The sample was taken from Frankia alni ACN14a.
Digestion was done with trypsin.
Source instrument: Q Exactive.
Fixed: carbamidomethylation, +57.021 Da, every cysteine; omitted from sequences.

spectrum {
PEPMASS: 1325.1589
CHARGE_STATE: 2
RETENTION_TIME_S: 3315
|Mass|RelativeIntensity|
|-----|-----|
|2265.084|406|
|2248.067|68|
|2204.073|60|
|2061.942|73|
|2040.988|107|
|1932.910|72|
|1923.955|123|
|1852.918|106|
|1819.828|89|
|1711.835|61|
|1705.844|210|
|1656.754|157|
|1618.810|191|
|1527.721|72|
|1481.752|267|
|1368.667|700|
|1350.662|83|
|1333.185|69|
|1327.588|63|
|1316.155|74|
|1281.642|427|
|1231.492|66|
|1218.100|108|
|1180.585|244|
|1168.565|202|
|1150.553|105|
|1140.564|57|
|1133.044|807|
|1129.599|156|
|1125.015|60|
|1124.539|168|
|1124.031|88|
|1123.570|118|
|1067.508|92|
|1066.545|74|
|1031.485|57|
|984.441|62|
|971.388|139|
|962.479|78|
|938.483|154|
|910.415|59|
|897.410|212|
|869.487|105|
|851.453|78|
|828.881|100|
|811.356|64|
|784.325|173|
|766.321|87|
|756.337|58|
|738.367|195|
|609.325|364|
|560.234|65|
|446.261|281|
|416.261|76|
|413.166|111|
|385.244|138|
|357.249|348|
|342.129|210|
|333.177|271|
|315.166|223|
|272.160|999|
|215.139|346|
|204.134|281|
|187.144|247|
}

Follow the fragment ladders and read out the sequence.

The precursor ion at m/z 1325.1589 carries charge 2+, so its neutral mass is 2648.303 Da.

Starting from water plus a proton (19.018), the y series reads from the C-terminus:
y2 204.134: +185.116 = maybe G + K; order not shown
y3 333.177: +129.043 = E
y4 446.261: +113.084 = L/I
y5 609.325: +163.064 = Y
y6 738.367: +129.042 = E
y7 851.453: +113.086 = L/I
y8 938.483: +87.030 = S
y 1066.545: +128.062 = maybe Q, or A + G; order not shown
y 1123.570: +57.025 = G
y 1180.585: +57.015 = G
y 1481.752: +301.167 = a gap (residues unknown)
y 1618.810: +137.058 = H
y 1705.844: +87.034 = S
y 1852.918: +147.074 = F
y 1923.955: +71.037 = A
y 2265.084: +341.129 = a gap (residues unknown)
The gap from the last y ion to the whole peptide (MH+) is 384.23, which corresponds to a gap (residues unknown)

In the b series, reading runs from the N-terminus and begins at a proton (1.007):
b2 215.139: +214.132 = maybe L/I + T; order not shown
b3 272.160: +57.021 = G
b4 385.244: +113.084 = L/I
b 1168.565: +783.321 = a gap (residues unknown)
b 1281.642: +113.077 = L/I
b 1368.667: +87.025 = S
b 1711.835: +343.168 = a gap (residues unknown)
b 2040.988: +329.153 = a gap (residues unknown)

From b 1368.667, y 1180.585 and the neutral mass: 101.07 = T

Result: [214.132]GL[341.129]AFSHLSTGG[128.062]SLEYLE[185.116], incomplete where a mass is shown. Leu and Ile weigh the same, so both are written L.

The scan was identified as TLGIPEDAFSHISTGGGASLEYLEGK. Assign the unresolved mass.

214.132 = TL (calculated 214.132)
341.129 = PED (calculated 341.122)
128.062 = GA (calculated 128.059)
185.116 = GK (calculated 185.116)
Total: 2648.297 Da calculated, 2648.303 Da from the precursor.

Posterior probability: 99%
Fragment annotation: a2 (187.144); y2 (204.134); b2 (215.139); b3 (272.160); y3-H2O (315.166); y3 (333.177); internal-PED (342.129); a4 (357.249); b4 (385.244); internal-PEDA (413.166); y4 (446.261); internal-PEDAF (560.234); y5 (609.325); y6 (738.367); y7 (851.453); y8 (938.483); y19²⁺ (962.479); y10 (1066.545); y11 (1123.570); y22-H2O²⁺ (1124.031); y22-H2O²⁺ iso1 (1124.539); y22²⁺ (1133.044); a11 (1140.564); b11-H2O (1150.553); b11 (1168.565); y12 (1180.585); y24²⁺ (1218.100); b12 (1281.642); p-H2O²⁺ (1316.155); b13-H2O (1350.662); b13 (1368.667); y15 (1481.752); y16 (1618.810); y17 (1705.844); b18 (1711.835); y18 (1852.918); y19 (1923.955); b21 (2040.988); b22 (2204.073); y22-NH3 (2248.067); y22 (2265.084)